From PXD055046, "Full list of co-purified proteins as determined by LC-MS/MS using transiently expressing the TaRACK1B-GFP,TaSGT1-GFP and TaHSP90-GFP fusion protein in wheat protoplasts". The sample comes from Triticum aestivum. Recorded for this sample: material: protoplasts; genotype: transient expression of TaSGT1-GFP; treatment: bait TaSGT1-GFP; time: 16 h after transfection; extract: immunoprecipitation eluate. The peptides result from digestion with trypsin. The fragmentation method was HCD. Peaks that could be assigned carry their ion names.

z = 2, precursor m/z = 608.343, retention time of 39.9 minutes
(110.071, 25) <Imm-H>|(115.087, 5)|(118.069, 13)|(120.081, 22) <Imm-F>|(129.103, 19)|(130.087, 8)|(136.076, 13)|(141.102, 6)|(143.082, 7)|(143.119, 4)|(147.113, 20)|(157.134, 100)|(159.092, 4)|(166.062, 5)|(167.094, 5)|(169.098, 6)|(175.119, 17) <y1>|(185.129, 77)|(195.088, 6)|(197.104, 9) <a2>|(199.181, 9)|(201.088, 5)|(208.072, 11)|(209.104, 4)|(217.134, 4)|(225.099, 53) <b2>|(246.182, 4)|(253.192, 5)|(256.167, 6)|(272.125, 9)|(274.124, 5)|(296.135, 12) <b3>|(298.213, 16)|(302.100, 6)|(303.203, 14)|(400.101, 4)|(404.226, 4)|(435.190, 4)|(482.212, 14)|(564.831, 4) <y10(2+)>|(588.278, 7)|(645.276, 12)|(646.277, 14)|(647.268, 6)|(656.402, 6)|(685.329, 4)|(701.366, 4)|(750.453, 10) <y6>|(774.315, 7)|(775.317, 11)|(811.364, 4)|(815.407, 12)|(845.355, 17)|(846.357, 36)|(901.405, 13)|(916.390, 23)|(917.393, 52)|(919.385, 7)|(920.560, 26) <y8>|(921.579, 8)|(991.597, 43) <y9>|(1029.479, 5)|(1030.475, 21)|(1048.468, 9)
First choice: SHAGLTFLTLR (confident, 99%)
Mods: none
Explained intensity: 24%
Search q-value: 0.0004
Measured neutral mass: 1214.671 Da